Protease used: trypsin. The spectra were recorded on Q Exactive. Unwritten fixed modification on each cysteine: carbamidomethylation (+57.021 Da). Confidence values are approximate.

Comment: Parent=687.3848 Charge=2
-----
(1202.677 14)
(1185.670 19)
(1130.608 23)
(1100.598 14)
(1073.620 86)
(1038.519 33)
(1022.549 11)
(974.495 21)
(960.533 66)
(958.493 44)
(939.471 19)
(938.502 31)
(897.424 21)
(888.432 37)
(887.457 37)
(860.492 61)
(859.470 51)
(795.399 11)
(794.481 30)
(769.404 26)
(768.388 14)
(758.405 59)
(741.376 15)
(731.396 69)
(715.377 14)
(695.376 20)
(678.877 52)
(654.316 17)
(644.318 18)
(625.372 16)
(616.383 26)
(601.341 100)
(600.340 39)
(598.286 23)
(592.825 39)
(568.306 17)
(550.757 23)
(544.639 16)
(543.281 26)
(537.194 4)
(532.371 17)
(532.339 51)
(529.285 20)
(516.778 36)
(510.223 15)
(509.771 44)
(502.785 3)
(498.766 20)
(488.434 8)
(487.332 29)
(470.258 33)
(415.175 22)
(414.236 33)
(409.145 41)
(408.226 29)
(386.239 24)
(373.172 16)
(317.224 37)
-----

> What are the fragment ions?
ion	m/z
y3	317.224
internal KDE	373.172
a4	386.239
b4	414.236
y5	487.332
b10++	529.285
y11-NH3++	592.825
y11++	601.341
b6-H2O	625.372
parent-NH3++	678.877
y7	731.396
b7-NH3	741.376
b7	758.405
b8	887.457
b9	958.493
y9	960.533
y10	1073.620

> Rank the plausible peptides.
TAQLTKDEAVAVK
Match probability: 99%

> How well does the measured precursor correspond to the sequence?
Expected m/z 687.3854; deviation -0.8 ppm.

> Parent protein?
Obg-like ATPase 1 (CHLRE_13g562150v5, A0A2K3CYZ7), residues 216 to 228.

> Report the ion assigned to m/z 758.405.
The ion b7 accounts for m/z 758.405: the first 7 residues (TAQLTKD), charge 1+.